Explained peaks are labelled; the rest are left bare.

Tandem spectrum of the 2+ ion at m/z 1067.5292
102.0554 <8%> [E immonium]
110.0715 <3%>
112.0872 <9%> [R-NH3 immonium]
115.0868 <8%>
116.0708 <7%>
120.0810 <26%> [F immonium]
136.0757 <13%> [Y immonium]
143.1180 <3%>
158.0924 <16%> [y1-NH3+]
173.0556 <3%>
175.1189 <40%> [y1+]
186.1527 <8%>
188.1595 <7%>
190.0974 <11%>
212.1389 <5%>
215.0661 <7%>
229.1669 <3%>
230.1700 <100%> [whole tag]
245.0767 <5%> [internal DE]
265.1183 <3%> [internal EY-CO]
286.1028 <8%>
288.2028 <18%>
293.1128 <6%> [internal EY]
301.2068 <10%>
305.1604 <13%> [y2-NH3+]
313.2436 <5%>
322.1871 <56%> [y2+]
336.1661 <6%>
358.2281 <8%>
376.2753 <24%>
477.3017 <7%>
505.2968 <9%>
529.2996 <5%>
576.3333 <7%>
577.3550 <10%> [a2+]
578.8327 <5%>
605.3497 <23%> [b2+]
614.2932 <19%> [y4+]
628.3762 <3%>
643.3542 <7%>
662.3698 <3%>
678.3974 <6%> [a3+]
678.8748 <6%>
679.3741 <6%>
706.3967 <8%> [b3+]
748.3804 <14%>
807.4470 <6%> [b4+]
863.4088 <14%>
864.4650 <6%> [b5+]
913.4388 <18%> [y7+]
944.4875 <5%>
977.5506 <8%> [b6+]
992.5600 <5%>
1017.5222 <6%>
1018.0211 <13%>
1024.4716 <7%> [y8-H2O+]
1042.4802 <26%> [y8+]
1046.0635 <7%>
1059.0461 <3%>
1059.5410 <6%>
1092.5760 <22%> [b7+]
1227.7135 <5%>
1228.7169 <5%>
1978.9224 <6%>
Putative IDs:
  (tmt)-FK(succ)TTGLDEGLEYEFR: fairly confident, 90%
Modifications: a TMT 6/10/11-plex tag on the N-terminus and succinylation on K2; Mass error: -1.4 ppm; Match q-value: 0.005; Protein match: Titin (Ttn, A2ASS6); Protein's organism: Mus musculus; Neutral mass: 2133.044 Da

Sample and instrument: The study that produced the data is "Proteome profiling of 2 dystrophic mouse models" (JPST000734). Sample: Mus musculus. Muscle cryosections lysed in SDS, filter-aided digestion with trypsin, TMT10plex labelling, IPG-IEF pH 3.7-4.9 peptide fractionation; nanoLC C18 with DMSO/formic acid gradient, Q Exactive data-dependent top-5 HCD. Sample conditions: strain: C57BL/6 background; material: tibialis anterior muscle; health: mixed: healthy and Duchenne muscular dystrophy models; time: 16 weeks of age; multiplexed genotypes: wild type, mdx, mdx52 (3 mice each); fraction: IEF fraction 10. Digestion protease: trypsin. The spectra come from Q Exactive, and fragmentation was by HCD.